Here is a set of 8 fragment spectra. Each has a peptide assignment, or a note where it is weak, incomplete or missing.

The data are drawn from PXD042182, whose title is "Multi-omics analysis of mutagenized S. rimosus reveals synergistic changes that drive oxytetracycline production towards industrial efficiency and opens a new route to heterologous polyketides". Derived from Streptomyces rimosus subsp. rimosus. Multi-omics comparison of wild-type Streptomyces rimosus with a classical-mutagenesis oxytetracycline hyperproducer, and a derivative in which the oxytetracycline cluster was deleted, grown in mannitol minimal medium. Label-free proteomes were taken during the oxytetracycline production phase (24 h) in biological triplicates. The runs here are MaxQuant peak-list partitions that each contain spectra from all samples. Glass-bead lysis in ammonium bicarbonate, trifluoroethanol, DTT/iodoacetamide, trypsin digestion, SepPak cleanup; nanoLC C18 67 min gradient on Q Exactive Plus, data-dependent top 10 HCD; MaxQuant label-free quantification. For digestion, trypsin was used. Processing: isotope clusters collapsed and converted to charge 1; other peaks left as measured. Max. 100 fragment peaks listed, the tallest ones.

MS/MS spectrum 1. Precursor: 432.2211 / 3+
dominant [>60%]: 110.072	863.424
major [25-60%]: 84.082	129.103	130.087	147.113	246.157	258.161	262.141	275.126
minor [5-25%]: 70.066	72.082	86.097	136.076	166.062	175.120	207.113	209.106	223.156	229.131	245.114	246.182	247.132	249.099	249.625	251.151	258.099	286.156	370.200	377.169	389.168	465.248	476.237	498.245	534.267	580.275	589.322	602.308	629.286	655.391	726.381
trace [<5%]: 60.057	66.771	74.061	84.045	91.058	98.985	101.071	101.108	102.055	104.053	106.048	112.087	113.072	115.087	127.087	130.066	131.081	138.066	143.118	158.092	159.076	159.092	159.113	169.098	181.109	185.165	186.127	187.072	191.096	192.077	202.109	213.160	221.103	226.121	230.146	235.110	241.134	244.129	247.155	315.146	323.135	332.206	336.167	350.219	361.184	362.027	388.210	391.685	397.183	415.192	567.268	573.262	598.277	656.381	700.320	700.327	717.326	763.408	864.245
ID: unassigned

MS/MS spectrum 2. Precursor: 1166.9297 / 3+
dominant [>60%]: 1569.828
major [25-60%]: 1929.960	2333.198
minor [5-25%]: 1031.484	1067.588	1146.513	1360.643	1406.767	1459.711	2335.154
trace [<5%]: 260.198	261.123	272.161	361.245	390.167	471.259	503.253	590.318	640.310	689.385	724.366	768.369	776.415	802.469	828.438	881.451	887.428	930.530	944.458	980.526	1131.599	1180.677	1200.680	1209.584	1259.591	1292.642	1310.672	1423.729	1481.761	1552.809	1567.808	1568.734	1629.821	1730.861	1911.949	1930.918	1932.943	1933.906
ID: unknown

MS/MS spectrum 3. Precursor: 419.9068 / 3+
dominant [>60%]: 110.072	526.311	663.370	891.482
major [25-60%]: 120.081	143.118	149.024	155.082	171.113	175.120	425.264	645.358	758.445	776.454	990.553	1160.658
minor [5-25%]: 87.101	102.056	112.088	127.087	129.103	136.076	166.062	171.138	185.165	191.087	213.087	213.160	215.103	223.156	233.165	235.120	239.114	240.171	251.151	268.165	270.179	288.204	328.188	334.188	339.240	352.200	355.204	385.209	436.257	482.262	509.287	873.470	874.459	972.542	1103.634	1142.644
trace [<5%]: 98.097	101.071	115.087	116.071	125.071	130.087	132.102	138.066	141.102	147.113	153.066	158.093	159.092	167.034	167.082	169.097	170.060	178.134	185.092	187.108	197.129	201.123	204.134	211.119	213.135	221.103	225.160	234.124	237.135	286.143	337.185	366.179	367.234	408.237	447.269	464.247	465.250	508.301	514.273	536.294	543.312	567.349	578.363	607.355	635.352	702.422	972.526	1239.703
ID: unassigned

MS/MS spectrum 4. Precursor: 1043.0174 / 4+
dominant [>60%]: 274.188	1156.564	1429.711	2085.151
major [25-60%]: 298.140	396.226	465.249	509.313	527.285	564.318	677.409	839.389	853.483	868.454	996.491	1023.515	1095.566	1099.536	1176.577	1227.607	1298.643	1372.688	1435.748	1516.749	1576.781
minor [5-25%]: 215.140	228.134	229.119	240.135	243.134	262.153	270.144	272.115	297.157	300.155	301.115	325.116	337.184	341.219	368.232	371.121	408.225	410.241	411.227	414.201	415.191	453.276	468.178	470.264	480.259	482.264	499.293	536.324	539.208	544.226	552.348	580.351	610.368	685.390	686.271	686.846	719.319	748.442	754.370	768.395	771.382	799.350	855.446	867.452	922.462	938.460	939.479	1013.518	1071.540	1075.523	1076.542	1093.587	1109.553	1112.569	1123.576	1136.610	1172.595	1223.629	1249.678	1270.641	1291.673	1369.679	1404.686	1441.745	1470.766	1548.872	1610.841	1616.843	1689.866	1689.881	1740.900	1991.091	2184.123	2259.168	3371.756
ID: ESGDPAEIGGLLYDLGSHVADQALALFGPVTHVYAESDVR [probable]
Precursor error: +0.4 ppm | Share of listed intensity explained: 28% | Source protein: Oxidoreductase YdgJ (ydgJ, A0ABY3Z647)
Identified fragments: y13 (1429.71); y2 (274.19); y14 (1576.78); int PAE (298.14); y12 (1372.69); y7 (839.39); y10 (1176.58); int VADQ (414.20); y9 (1075.52); y8 (938.46); b8 (799.35); y21 (2259.17); int IGG (228.13); b7 (686.27); int EIG (300.16); int IGGL (341.22); b4-H2O (371.12); y24++ (1291.67); y15 (1689.87); b6-H2O (539.21); b5-H2O (468.18); y12++ (686.85); int PAEI (411.23)

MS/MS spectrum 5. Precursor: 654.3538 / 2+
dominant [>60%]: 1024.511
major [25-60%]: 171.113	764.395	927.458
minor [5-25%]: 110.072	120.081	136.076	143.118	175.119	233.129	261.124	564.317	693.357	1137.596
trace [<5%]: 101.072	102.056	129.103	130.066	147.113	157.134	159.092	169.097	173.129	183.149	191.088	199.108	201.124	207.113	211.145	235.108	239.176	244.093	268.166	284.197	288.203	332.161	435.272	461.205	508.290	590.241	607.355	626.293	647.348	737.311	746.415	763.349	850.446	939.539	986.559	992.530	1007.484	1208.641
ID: no reliable match

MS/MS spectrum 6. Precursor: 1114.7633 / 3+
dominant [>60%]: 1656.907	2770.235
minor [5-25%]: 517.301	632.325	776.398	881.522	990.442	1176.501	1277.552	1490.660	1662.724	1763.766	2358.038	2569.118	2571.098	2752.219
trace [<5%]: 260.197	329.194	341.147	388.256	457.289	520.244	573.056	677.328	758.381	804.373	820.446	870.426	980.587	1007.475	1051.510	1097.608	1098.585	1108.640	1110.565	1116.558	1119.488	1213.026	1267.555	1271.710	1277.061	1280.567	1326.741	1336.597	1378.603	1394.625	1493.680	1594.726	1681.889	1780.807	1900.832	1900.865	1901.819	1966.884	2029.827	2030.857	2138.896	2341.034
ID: none found

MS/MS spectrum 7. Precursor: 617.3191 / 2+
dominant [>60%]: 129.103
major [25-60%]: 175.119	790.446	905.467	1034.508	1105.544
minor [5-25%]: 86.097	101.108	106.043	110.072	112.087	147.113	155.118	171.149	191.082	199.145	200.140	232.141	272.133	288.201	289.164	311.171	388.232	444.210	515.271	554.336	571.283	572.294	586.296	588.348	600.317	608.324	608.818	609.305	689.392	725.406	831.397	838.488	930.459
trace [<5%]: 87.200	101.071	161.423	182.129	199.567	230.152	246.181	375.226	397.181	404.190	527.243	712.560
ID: KEALRQM[Oxidation]ADR [unlikely]; or KAELRQM[Oxidation]ADR [unlikely]
The peaks leave doubt about the order of one residue pair.
Identified fragments (top candidate): y9 (1105.54); y1 (175.12); y7 (905.47); p-NH3++ (608.82); a1 (101.11); Imm-L/I (86.10); Imm-R-NH3 (112.09); p-H2O++ (608.32); b3-H2O (311.17); y2-H2O (272.13); Imm-Q (101.07); a2 (230.15)

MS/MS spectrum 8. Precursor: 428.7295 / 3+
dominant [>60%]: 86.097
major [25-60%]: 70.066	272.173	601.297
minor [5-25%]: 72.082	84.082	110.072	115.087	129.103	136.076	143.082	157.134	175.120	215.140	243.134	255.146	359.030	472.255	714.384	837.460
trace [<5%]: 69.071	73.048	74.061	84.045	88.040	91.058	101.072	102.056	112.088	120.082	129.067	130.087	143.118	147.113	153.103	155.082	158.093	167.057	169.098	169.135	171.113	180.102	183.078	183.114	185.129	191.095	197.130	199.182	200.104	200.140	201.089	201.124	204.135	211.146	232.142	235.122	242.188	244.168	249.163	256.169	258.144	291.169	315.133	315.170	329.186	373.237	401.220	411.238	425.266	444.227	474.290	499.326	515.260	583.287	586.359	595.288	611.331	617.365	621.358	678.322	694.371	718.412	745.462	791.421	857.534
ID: none found